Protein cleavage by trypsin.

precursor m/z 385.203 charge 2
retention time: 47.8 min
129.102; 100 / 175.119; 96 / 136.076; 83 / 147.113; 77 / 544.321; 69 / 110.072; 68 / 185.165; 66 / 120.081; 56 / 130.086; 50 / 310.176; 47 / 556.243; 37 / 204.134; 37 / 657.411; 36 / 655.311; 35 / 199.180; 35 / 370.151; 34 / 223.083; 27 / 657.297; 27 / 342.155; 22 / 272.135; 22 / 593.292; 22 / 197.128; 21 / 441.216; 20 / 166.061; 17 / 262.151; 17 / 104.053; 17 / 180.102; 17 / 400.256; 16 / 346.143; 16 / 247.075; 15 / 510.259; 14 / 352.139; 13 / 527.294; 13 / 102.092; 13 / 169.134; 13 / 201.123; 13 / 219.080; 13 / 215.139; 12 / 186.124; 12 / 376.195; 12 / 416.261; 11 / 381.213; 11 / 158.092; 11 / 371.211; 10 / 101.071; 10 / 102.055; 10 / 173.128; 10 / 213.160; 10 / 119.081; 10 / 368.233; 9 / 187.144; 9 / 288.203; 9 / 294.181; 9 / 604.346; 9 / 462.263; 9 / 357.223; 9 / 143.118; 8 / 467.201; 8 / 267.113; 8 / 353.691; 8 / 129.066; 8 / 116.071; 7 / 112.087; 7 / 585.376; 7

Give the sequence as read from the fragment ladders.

Neutral precursor mass: 768.391 Da, from m/z 385.203 at charge 2+.

The y series goes from the C-terminus, and its starting value is water plus a proton (19.018):
y1 147.113: +128.095 = K
y2 204.134: +57.021 = G
y4 400.256: +196.122 = tentatively P + V, order unknown
y6 604.346: +204.090 = tentatively F + G, order unknown
Gap from the last y ion to MH+: 165.05 = H with the terminal +27.99

b series, N-terminal residue first, counted from a proton (1.007):
b1 166.061: +165.054 = H with the terminal +27.99
b2 223.083: +57.022 = G
b3 370.151: +147.068 = F
b4 467.201: +97.050 = P
Mass difference, last b ion to MH+ minus H2O: 284.19 = tentatively K + R, order unknown

Between the cleavages of b 467.201 and y 204.134, by the precursor mass: 99.07 = V

The spectrum is assigned to [Formyl]-HGFPVGK, calculated mass 768.392 Da.

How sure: 85%
What each peak is: 110.072: imm. H, 120.081: imm. F, 129.102: y1-H2O, 130.086: y1-NH3, 147.113: y1, 166.061: b1, 186.124: y2-H2O, 204.134: y2, 223.083: b2, 342.155: a3, 352.139: b3-H2O, 370.151: b3, 376.195: p-H2O 2+, 400.256: y4, 467.201: b4, 604.346: y6